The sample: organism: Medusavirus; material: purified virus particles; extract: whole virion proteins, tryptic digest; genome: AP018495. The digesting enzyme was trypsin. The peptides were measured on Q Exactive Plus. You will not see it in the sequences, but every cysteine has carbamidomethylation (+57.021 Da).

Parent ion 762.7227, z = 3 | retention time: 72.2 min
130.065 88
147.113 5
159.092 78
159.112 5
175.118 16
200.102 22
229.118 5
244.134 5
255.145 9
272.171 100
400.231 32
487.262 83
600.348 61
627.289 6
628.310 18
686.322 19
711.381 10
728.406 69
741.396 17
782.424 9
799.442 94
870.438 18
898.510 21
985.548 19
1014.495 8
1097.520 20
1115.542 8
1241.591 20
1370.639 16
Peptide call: IDVYHIESGTWSVAQLSQPR
Probability correct: 99%
Modifications: none; Molecular formula: C102H156N28O32; Intensity explained: 84%; Cleavages seen: 15 of 19; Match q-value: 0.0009; Measured neutral mass: 2285.146 Da; Residues the ladder does not order: I1-D2, V3-H5, S8-G9
Assignments:
272.171  y2
799.442  y7
487.262  y4
159.092  Imm-W
728.406  y6
600.348  y5
400.231  y3
200.102  int. AQ
898.510  y8
1097.520  b10-H2O
985.548  y9
870.438  b7
628.310  b5
741.396  b6
1370.639  b12-H2O
175.118  y1
711.381  y6-NH3
255.145  y2-NH3
782.424  y7-NH3
1115.542  b10
1014.495  b9
229.118  b2
244.134  y4 2+